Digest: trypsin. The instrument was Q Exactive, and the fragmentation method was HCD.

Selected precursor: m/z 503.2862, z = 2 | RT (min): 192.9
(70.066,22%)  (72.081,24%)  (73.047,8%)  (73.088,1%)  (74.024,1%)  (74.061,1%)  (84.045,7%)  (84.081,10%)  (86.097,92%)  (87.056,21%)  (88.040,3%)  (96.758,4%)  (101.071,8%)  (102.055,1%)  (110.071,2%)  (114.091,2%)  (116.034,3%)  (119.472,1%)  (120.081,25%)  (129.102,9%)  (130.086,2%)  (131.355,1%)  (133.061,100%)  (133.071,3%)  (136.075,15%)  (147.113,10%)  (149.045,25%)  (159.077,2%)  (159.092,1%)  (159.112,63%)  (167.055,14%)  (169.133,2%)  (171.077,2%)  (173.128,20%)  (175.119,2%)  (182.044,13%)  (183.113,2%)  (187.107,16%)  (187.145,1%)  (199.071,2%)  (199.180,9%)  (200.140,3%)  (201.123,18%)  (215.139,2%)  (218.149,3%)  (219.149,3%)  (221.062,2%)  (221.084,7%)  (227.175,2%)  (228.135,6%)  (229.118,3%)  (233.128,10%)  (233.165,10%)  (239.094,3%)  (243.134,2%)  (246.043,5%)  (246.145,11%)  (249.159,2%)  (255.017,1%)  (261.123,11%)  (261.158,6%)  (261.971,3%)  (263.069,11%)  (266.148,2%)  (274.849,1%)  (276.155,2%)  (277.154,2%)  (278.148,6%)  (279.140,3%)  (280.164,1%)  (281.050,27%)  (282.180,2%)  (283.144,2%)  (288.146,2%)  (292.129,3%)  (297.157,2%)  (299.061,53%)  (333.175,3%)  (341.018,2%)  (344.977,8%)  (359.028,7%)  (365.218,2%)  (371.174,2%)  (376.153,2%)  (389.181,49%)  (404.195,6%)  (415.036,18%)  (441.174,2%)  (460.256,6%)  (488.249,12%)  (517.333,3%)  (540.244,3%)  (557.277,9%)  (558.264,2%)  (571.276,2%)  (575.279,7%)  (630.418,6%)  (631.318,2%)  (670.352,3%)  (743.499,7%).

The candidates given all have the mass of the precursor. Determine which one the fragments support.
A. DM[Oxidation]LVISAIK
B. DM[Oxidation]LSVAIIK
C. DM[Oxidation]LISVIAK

Which one? C, DM[Oxidation]LISVIAK. The counts of b and y ions that match are 5 for A, 5 for B and 7 for C.

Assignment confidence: confident
Identified fragments: 72.081 (immonium V); 84.081 (immonium K-NH3); 86.097 (immonium L/I); 88.040 (a1); 129.102 (y1-H2O); 130.086 (y1-NH3); 147.113 (y1); 199.071 (b2-CH4SO); 200.140 (y2-H2O); 201.123 (y2-NH3); 218.149 (y2); 263.069 (b2); 376.153 (b3); 517.333 (y5); 630.418 (y6); 743.499 (y7)